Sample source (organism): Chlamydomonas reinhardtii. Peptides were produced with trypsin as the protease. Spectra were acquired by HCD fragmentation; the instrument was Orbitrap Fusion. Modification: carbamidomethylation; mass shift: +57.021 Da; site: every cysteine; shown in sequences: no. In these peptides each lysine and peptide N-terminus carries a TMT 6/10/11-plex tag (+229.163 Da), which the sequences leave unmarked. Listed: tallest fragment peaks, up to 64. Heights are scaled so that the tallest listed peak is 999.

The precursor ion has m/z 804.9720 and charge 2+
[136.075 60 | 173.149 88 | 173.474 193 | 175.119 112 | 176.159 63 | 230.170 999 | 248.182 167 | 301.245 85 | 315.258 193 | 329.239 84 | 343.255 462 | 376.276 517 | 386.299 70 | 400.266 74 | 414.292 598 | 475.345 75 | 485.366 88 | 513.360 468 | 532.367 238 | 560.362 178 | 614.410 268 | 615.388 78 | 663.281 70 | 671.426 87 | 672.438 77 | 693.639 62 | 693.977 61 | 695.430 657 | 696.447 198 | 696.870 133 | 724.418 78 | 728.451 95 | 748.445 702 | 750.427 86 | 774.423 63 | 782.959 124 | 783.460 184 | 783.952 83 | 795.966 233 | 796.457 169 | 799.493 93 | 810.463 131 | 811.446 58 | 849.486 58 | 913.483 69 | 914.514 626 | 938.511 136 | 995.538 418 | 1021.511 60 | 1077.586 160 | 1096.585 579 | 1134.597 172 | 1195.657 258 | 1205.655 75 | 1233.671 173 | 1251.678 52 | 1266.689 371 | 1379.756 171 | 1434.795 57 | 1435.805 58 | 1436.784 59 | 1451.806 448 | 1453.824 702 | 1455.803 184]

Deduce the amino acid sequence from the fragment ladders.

The precursor has m/z 804.9720 and charge 2+, which gives a neutral mass of 1607.929 Da.

Reading the y ions from the C-terminus, with water plus a proton (19.018) as the start:
y1 376.276: +357.258 = K(+229.16)
y2 475.345: +99.069 = V
y3 532.367: +57.022 = G
y4 695.430: +163.063 = Y
y5 810.463: +115.033 = D
y ion 938.511: +128.048 = a gap that fits Q, or A + G (order open)
y ion 995.538: +57.027 = G
y ion 1096.585: +101.047 = T
y ion 1195.657: +99.072 = V
y ion 1266.689: +71.032 = A
The gap from the last y ion to the whole peptide (MH+) is 342.25, which corresponds to L/I with the terminal +229.16

From a start of one proton (1.007), the b ions read from the N-terminal end:
b1 343.255: +342.248 = L/I with the terminal +229.16
b2 414.292: +71.037 = A
b3 513.360: +99.068 = V
b4 614.410: +101.050 = T
b5 671.426: +57.016 = G
b6 728.451: +57.025 = G
b7 799.493: +71.042 = A
b8 914.514: +115.021 = D
b9 1077.586: +163.072 = Y
b10 1134.597: +57.011 = G
b11 1233.671: +99.074 = V
Final b -> MH+ less water: 357.26 = K(+229.16)

The peptide comes out as LAVTGGADYGVK, calculated mass 1607.929 Da. Note that the steps do not separate L from I.

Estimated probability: 0.99
Fragment annotation:
- 136.075: imm Y
- 230.170: tag ion
- 315.258: a1
- 343.255: b1
- 376.276: y1
- 386.299: a2
- 414.292: b2
- 475.345: y2
- 485.366: a3
- 513.360: b3
- 532.367: y3
- 614.410: b4
- 671.426: b5
- 695.430: y4
- 728.451: b6
- 795.966: precursor-H2O(2+)
- 796.457: precursor-NH3(2+)
- 799.493: b7
- 810.463: y5
- 914.514: b8
- 938.511: y7
- 995.538: y8
- 1077.586: b9
- 1096.585: y9
- 1134.597: b10
- 1195.657: y10
- 1233.671: b11
- 1266.689: y11